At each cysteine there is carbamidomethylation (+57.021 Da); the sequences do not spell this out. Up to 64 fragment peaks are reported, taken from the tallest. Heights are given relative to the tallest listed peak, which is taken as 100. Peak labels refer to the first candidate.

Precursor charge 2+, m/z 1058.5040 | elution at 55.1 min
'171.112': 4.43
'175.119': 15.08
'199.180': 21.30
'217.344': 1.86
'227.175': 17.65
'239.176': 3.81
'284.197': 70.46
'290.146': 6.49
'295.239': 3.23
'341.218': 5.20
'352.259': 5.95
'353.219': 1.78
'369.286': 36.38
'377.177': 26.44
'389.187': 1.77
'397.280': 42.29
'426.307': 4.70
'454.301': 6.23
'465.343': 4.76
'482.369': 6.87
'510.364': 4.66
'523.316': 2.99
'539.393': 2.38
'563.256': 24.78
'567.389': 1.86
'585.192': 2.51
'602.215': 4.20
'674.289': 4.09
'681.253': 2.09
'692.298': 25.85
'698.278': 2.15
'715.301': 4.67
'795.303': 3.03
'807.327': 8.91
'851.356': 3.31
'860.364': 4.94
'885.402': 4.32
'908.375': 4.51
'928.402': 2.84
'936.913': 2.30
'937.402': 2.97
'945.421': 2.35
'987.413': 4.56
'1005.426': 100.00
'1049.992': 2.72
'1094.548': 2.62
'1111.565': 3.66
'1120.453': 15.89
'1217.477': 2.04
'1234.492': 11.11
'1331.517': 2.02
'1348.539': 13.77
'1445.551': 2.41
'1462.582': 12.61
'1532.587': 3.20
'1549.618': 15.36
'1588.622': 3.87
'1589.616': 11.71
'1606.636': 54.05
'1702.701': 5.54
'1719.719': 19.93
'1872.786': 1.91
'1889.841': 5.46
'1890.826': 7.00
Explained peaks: [(175.12, "y1+"), (290.15, "y2+"), (377.18, "y3+"), (563.26, "y4+"), (692.30, "y5+"), (807.33, "y6+"), (908.38, "y7+"), (1005.43, "y8+"), (1120.45, "y9+"), (1234.49, "y10+"), (1348.54, "y11+"), (1462.58, "y12+"), (1549.62, "y13+"), (1606.64, "y14+"), (1719.72, "y15+"), (860.36, "y15++"), (945.42, "y17++"), (227.18, "b2+"), (284.20, "b3+"), (397.28, "b4+"), (510.36, "b5+"), (567.39, "b6+"), (1111.57, "b11+"), (674.29, "y5-H2O+"), (987.41, "y8-H2O+"), (1217.48, "y10-NH3+"), (1331.52, "y11-NH3+"), (1445.55, "y12-NH3+"), (1532.59, "y13-NH3+"), (1588.62, "y14-H2O+"), (1589.62, "y14-NH3+"), (795.30, "y14-NH3++"), (1702.70, "y15-NH3+"), (851.36, "y15-H2O++"), (1872.79, "y17-NH3+"), (1094.55, "b11-NH3+"), (199.18, "a2+"), (369.29, "a4+"), (482.37, "a5+"), (539.39, "a6+"), (1049.99, "prec-NH3++"), (171.11, "internal-IG"), (341.22, "internal-GLLG")]
Shortlist: {"IIGLLGSNNNDPTDEWSDR": 0.99}
Formula: C89H138N26O34 | Explained intensity: 89% | Source protein: VWFD domain-containing protein (CAUS1442_LOCUS2812, A0A7R9WQ56) | Residues: 916-934 | Neutral mass: 2114.993 Da

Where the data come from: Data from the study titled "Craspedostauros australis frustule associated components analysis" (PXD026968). Species of origin: Craspedostauros australis. Conditions of this sample: material: frustule (cell wall) extract. The digesting enzyme was trypsin. Measurements were performed with Q Exactive HF as the instrument.